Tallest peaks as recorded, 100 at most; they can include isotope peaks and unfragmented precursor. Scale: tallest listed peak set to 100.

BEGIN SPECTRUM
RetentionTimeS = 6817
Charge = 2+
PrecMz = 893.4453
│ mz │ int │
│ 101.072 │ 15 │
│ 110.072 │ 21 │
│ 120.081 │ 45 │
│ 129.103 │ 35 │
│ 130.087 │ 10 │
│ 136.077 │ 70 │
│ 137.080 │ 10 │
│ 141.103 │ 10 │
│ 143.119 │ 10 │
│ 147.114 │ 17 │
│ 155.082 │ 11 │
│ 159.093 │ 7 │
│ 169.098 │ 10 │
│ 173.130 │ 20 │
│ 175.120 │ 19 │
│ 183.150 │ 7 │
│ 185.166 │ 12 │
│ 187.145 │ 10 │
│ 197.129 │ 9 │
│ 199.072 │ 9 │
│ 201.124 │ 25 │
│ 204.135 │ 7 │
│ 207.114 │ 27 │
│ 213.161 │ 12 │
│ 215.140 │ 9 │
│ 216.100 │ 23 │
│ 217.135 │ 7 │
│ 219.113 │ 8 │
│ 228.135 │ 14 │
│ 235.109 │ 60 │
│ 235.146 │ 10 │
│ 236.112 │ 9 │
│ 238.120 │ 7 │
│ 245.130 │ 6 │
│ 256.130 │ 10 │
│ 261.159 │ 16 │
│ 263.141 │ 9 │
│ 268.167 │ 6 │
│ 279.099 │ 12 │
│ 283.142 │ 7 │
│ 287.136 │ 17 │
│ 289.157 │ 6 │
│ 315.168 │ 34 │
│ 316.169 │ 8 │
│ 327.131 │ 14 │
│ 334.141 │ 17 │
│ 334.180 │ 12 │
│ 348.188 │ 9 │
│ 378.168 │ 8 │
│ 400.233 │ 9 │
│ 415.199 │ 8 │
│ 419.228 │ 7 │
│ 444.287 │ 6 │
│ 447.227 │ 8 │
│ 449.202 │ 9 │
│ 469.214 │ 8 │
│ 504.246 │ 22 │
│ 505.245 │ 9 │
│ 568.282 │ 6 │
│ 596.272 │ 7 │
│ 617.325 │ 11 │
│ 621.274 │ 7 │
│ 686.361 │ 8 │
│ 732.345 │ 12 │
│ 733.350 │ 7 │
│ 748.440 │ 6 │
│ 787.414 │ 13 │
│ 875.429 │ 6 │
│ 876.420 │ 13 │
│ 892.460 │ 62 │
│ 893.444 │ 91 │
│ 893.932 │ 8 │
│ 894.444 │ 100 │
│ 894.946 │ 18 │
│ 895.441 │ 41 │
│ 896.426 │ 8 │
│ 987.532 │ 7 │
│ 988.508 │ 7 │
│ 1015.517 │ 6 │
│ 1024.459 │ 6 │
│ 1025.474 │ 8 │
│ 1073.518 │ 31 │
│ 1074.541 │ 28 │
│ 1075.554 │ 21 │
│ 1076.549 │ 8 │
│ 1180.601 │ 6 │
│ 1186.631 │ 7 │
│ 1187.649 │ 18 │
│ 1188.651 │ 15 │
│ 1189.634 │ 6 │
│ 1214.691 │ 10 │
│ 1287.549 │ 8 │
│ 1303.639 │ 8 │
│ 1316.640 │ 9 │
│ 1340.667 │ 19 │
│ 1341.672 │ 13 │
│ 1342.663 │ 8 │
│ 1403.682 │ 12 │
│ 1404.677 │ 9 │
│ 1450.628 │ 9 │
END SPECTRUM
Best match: SLNMPGLPMLNNQDNK
Probability correct: 90%
Alternatives: none
PTMs: none | Chemical formula: C74H124N22O25S2 | Monoisotopic mass: 1784.8549 Da | Precursor error: +11.8 ppm | Matched intensity: 23% | Bond coverage: 7 of 15 | Protein match: Erv29p (ERV29, Q5AMR7) | Position in protein: 177-192 | Organism: Candida albicans | Measured neutral mass: 1784.876 Da | Order not shown by the fragments: S1-L2, P5-L7, P8-N12, Q13-D14
Interpreted peaks:
| m/z | ion |
|---|---|
| 101.072 | Imm-Q |
| 129.103 | y1-H2O |
| 130.087 | y1-NH3 |
| 147.114 | y1 |
| 173.130 | a2 |
| 201.124 | b2 |
| 261.159 | y2 |
| 315.168 | b3 |
| 316.169 | b3+i |
| 504.246 | y4 |
| 505.245 | y4+i |
| 893.444 | parent²⁺ |
| 1073.518 | y9 |
| 1340.667 | y12 |
| 1341.672 | y12+i |
Another precursor seems to contribute: FADYVISSLTGGATPAGR (2+), giving y1 175.120, b2 219.113, b3 334.141, y4 400.233, b5 596.272, y8 686.361, y9 787.414, y11 987.532, y13 1187.649

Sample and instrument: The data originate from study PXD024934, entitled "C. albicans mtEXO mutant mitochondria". Taxon: Candida albicans. Proteins were cut into peptides with trypsin. The spectra come from LTQ Orbitrap Elite, and fragmentation was by HCD.